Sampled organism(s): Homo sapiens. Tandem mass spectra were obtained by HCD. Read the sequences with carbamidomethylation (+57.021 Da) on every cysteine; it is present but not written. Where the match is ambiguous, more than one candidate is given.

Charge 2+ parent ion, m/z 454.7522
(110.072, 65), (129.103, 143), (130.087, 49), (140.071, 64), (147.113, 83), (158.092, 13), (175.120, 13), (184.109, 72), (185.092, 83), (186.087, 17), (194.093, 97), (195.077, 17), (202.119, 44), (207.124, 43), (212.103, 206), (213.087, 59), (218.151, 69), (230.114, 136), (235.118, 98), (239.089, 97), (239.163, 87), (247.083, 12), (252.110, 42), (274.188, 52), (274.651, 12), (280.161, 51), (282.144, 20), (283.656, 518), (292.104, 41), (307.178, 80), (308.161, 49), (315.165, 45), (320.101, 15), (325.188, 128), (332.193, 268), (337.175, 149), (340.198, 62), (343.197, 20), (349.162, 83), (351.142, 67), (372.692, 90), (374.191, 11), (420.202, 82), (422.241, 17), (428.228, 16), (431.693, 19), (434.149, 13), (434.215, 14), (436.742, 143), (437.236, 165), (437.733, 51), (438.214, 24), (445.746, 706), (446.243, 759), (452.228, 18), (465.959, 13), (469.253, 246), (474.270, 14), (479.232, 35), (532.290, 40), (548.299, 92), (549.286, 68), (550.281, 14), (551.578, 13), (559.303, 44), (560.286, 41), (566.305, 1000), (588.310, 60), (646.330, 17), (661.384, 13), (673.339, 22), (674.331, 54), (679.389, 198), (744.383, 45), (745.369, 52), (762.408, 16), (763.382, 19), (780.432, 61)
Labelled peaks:
147.113	y1
218.151	y2
332.193	y3
469.253	y4
566.305	y5
283.656	y5^2
679.389	y6
340.198	y6^2
780.432	y7
230.114	b2
343.197	b3
129.103	y1-18
130.087	y1-17
315.165	y3-17
452.228	y4-17
212.103	b2-18
213.087	b2-17
325.188	b3-18
422.241	b4-18
559.303	b5-18
560.286	b5-17
673.339	b6-18
674.331	b6-17
337.175	b6-18^2
744.383	b7-18
745.369	b7-17
372.692	b7-18^2
202.119	a2
445.746	p-18^2
446.243	p-17^2
158.092	internal NA-28
186.087	internal NA
207.124	internal PH-28
235.118	internal PH
252.110	internal HN
349.162	internal PHN
420.202	internal PHNA
110.072	imm H
Sequences that fit: {"QTLPHNAK": 0.99}
Molecular formula: C39H65N13O12 | Theoretical neutral mass: 907.4876 Da | Error: +2.5 ppm | Intensity explained: 76% | Bond coverage: 7 of 7 | Protein match: Protein O-mannosyl-transferase TMTC1 (TMTC1, Q8IUR5) | Residues: 477-484